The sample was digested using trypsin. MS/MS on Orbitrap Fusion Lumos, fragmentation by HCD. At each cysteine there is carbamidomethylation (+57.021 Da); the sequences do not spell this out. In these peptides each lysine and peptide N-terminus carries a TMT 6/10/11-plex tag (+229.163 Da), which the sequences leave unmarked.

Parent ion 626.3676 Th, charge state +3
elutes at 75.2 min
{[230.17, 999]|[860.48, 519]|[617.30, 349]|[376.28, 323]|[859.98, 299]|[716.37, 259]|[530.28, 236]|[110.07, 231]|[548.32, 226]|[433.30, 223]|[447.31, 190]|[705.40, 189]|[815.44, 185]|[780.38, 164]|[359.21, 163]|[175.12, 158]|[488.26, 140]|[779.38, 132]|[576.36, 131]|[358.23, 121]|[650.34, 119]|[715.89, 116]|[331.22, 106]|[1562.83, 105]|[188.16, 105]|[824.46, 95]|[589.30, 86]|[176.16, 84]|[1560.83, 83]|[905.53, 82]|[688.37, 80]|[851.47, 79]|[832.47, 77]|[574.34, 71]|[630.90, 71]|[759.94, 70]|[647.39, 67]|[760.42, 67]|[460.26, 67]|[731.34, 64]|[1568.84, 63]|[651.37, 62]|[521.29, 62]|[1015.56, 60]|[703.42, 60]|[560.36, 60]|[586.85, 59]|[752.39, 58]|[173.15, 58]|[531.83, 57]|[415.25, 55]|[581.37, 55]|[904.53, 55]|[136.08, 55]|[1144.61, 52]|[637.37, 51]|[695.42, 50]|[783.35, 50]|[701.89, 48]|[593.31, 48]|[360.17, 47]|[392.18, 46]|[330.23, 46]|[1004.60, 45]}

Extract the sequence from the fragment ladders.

Precursor m/z = 626.3676, charge = 3+, neutral mass = 1876.081 Da.

y ladder from the C-terminus, baseline water + proton = 19.018:
y1 376.28: +357.26 = K(+229.16)
y2 447.31: +71.03 = A
y3 576.36: +129.05 = E
y4 705.40: +129.04 = E
What remains between the final y ion and the whole peptide (MH+)? 1171.69 = a stretch that the mass alone does not identify

b series | from N-terminus | start H+ (1.007):
b1 359.21: +358.20 = E with the terminal +229.16
b2 488.26: +129.05 = E
b3 617.30: +129.04 = E
b4 716.37: +99.07 = V
b5 815.44: +99.07 = V

Between the cleavages of b 815.44 and y 705.40, by the precursor mass: 357.26 = K(+229.16)

Peptide: EEEVVKEEAK | calculated mass: 1876.076 Da.

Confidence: 0.99
Identified fragments: cleaved tag 230.17 | b3 617.30 | y1 376.28 | b4 716.37 | y2 447.31 | y4 705.40 | b5 815.44 | b1 359.21 | b2 488.26 | y3 576.36 | b8²⁺ 715.89 | a1 331.22 | a3 589.30 | y4-NH3 688.37 | y7²⁺ 630.90 | y9²⁺ 759.94 | a2 460.26 | b7²⁺ 651.37 | b6²⁺ 586.85 | y5²⁺ 531.83 | y6²⁺ 581.37 | y8²⁺ 695.42